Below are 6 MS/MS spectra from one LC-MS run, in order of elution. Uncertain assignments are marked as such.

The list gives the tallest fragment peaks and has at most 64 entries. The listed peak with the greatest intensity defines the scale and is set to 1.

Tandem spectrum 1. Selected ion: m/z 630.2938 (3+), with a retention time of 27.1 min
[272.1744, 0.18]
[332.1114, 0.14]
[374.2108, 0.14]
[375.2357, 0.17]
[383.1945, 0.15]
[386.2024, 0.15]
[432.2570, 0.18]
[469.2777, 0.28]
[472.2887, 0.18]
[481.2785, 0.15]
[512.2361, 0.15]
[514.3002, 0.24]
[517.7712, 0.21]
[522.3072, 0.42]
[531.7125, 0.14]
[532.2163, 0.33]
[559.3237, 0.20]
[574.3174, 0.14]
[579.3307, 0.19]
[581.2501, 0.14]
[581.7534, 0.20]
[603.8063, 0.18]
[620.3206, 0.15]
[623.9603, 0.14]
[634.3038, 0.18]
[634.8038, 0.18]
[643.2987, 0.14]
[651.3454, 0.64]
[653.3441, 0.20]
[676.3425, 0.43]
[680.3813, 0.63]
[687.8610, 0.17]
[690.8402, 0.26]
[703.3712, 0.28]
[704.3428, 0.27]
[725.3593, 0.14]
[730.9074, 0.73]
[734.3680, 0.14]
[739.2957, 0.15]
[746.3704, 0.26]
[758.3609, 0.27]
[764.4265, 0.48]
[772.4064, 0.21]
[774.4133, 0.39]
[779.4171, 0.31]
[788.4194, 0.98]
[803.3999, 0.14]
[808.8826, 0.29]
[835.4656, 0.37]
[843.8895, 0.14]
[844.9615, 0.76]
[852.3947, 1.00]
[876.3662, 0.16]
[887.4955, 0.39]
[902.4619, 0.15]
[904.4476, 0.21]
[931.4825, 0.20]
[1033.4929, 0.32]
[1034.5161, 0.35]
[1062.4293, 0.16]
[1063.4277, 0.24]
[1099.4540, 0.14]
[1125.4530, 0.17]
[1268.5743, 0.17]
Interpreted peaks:
375.24,y3+
522.31,y4+
651.35,y5+
764.43,y6+
835.47,y7+
758.36,y14++
808.88,y15++
852.39,y16++
1125.45,b12+
374.21,y6-NH3++
843.89,y16-NH3++
Peptide call: GQSTGDQSEAAALEFSLR and a sodium ion in place of a proton (+21.982 Da), position not fixed by the fragments, toss-up, 40%
Precursor neutral mass: 1887.860 Da

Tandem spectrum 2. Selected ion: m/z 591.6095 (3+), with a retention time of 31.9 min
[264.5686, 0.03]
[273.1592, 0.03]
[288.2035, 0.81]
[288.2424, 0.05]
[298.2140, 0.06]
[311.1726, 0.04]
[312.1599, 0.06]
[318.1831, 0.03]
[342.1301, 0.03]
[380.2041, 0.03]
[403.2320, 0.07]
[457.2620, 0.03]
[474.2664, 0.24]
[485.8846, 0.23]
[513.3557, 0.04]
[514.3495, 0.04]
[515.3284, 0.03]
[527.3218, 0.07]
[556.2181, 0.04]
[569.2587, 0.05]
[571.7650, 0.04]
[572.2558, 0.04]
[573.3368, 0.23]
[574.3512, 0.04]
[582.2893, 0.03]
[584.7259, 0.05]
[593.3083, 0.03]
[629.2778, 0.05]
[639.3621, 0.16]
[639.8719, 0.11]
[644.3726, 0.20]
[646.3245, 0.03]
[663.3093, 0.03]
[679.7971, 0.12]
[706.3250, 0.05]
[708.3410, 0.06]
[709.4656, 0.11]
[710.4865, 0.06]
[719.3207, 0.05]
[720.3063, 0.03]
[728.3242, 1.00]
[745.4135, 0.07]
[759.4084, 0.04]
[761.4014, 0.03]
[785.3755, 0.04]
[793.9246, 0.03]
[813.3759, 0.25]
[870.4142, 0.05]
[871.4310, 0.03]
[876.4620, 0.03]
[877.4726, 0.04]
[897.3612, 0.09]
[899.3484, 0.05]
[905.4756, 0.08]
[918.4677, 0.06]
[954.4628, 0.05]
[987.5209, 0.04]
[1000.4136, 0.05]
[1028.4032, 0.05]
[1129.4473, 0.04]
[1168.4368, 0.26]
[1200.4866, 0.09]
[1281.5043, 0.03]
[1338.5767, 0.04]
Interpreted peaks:
288.20,y2+
403.23,y3+
474.27,y4+
573.34,y5+
644.37,y6+
876.46,y8+
571.77,y10++
629.28,y11++
679.80,y12++
728.32,y13++
485.88,y13+++
813.38,y15++
318.18,b3+
897.36,b8+
1028.40,b9+
1129.45,b10+
1200.49,b11+
719.32,y13-H2O++
1000.41,a9+
Peptide call: FGLPTDEDMTAVADLR and a sodium ion in place of a proton (+21.982 Da), position not fixed by the fragments, very likely, 90%
Precursor neutral mass: 1771.807 Da

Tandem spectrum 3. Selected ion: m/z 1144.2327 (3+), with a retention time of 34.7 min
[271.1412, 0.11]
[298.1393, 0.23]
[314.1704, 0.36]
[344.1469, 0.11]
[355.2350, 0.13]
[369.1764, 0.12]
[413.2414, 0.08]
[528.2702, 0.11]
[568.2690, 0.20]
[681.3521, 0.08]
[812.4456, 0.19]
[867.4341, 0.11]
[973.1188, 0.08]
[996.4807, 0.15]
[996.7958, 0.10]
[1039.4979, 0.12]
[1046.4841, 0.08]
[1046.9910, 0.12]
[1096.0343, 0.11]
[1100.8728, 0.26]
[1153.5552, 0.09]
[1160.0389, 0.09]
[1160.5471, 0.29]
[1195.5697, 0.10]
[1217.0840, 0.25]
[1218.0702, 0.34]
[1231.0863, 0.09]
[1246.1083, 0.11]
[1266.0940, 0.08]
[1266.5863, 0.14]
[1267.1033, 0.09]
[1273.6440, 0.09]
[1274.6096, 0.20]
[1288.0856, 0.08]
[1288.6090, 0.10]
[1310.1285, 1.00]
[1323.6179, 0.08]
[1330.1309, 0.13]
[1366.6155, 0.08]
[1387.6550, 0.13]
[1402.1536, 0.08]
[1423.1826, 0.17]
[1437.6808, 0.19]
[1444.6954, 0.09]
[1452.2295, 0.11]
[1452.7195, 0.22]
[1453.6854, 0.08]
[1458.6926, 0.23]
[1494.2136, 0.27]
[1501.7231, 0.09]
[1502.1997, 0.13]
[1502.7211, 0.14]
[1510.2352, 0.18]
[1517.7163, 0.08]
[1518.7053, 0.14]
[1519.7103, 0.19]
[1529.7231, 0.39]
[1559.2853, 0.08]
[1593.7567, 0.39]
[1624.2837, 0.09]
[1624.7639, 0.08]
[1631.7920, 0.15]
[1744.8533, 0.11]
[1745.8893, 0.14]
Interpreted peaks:
812.45,y8+
1452.23,y27++
1559.29,y29++
314.17,b3+
413.24,b4+
528.27,b5+
1039.50,b19++
1096.03,b20++
1160.55,b21++
1217.08,b22++
1310.13,b24++
1423.18,b26++
1458.69,b27++
1494.21,b28++
1529.72,b29++
1593.76,b30++
355.24,y3-H2O+
1624.76,y15-NH3+
1517.72,b14-NH3+
271.14,int(AAQ)
298.14,int(PEA)
344.15,int(EVD)
369.18,int(PEAA)
1452.72,y27++ M+1
Peptide call: AIEVDPTEAEAHRDAALC[Carbamidomethyl]QLELGEPEAAAQLL, very likely, 90%
Modifications: carbamidomethylation on C18
Precursor neutral mass: 3429.676 Da
Cleavage: one end was not made by the enzyme

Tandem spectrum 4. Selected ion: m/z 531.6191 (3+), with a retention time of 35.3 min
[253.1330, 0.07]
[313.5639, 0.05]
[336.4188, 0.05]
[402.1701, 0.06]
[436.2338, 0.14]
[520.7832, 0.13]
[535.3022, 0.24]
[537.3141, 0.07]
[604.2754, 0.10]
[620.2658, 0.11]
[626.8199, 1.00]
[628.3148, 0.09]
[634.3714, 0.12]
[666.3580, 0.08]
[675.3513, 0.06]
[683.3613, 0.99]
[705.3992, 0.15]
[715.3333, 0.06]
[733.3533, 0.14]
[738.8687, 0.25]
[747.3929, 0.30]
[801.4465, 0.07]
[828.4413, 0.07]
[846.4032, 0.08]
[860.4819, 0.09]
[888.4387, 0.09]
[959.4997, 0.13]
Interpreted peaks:
436.23,y3+
535.30,y4+
634.37,y5+
705.40,y6+
520.78,y9++
626.82,y11++
683.36,y12++
747.39,y13++
888.44,b8+
959.50,b9+
738.87,y13-NH3++
Peptide call: VQLPDEAIAVVFNR and a sodium ion in place of a proton (+21.982 Da), position not fixed by the fragments, very likely, 90%
Precursor neutral mass: 1591.835 Da

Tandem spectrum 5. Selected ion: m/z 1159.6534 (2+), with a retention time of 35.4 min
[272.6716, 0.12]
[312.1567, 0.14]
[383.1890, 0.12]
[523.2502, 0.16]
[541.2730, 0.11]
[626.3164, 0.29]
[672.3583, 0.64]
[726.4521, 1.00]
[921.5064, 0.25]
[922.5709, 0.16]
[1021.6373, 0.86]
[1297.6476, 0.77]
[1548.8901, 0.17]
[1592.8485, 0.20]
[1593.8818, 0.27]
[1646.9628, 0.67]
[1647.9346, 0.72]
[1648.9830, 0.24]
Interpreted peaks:
672.36,y7+
1297.65,y14+
1592.85,y17+
726.45,b8+
922.57,b10+
1021.64,b11+
1646.96,b18+
921.51,b20-NH3++
312.16,int(VPD)
383.19,int(PDVA)
Peptide call: KLVSAAGVPVVPGSEGVVPDVASAL, toss-up, 60%
Precursor neutral mass: 2317.292 Da

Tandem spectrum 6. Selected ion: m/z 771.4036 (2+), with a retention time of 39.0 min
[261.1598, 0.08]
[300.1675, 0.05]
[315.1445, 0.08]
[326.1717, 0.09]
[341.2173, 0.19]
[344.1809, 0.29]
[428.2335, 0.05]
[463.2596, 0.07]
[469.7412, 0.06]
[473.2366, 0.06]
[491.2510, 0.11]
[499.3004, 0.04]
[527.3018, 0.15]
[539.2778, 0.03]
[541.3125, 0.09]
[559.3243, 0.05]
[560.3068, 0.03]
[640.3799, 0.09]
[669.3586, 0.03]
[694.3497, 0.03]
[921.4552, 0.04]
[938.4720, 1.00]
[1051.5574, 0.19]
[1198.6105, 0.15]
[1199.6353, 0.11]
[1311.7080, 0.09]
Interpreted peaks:
694.35,y5+
938.47,y7+
469.74,y7++
1051.56,y8+
1311.71,y10+
344.18,b3+
491.25,b4+
921.46,y7-NH3+
326.17,b3-H2O+
473.24,b4-H2O+
261.16,int(LF)
Peptide call: TELFLPFLYENR, very likely, 90%
Modifications: none
Precursor neutral mass: 1540.793 Da
Cleavage: one end was not made by the enzyme

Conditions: Derived from Myxococcus xanthus DK 1622. Sample conditions: strain: DK1622 background; material: cells. Protein cleavage by trypsin. Spectra from Orbitrap Exploris 480, fragmentation method HCD.